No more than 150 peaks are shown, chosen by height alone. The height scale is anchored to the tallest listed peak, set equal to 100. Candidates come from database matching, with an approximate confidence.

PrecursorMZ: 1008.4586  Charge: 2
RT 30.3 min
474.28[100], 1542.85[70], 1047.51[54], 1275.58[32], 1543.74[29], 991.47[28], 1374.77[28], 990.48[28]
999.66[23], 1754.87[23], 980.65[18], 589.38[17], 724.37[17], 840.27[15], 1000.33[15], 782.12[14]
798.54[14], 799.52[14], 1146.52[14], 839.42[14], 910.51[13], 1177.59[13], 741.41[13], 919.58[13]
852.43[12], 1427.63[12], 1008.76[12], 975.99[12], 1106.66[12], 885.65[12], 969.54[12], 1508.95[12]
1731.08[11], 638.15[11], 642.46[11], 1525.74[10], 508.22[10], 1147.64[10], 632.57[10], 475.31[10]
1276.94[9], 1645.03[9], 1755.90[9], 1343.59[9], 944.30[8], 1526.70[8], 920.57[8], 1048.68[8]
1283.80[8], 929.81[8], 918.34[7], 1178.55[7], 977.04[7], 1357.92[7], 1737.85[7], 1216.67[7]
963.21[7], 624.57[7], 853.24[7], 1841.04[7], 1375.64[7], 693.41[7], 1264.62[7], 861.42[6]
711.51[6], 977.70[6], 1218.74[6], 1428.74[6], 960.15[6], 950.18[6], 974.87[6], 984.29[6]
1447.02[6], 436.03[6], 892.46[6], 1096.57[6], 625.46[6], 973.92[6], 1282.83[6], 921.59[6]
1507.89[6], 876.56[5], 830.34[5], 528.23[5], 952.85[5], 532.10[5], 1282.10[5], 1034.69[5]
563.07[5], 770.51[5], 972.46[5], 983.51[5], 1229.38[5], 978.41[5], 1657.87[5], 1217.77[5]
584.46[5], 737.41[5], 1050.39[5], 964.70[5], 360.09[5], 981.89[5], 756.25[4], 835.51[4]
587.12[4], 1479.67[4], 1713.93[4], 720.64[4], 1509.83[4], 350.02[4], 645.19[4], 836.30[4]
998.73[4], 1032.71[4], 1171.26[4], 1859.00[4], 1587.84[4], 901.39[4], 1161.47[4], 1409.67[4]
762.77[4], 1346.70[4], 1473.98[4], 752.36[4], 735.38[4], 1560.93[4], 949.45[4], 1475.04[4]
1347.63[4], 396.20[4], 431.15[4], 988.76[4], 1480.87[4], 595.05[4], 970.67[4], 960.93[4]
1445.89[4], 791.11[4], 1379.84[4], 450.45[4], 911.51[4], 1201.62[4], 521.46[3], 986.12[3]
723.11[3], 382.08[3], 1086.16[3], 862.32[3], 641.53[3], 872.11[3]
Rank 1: NEQGNVVEVHASYDPDSR (prob. 99%)
Modified residues: none
Elemental formula: C83H126N26O33
Mass error: +2.3 ppm
Bonds covered: 11 of 17
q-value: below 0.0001
Protein match: Glutamine--tRNA ligase (L860_01220, A0A9X5LUW8)
Protein positions: 431-448
Species: Cutibacterium granulosum
Measured neutral mass: 2014.903 Da
Stretches of unproven order: N1-G4, N5-V6, P15-D16, S17-R18
Fragment annotation:
  474.28 y4+
  475.31 y4+ 13C
  589.38 y5+
  642.46 b6+
  724.37 b7-NH3+
  735.38 y6-NH3+
  741.41 b7+
  752.36 y6+
  839.42 y7+
  852.43 b8-H2O+
  853.24 b8-H2O+ 13C
  892.46 y8-H2O+
  910.51 y8+
  911.51 y8+ 13C
  969.54 b9+
  970.67 b9+ 13C
  999.66 precursor-H2O++
  1047.51 y9+
  1048.68 y9+ 13C
  1106.66 b10+
  1146.52 y10+
  1147.64 y10+ 13C
  1177.59 b11+
  1178.55 b11+ 13C
  1264.62 b12+
  1275.58 y11+
  1374.77 y12+
  1375.64 y12+ 13C
  1409.67 b13-H2O+
  1427.63 b13+
  1428.74 b13+ 13C
  1525.74 b14-NH3+
  1526.70 b14-NH3+ 13C
  1542.85 b14+
  1543.74 b14+ 13C
  1587.84 y14+
  1737.85 b16-NH3+
  1754.87 b16+

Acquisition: Biological source: Cutibacterium granulosum DSM 20700. Cleaved with trypsin. Fragmentation by CID; spectra measured on Orbitrap Fusion Lumos. Fragment m/z values are accurate only to about 0.5.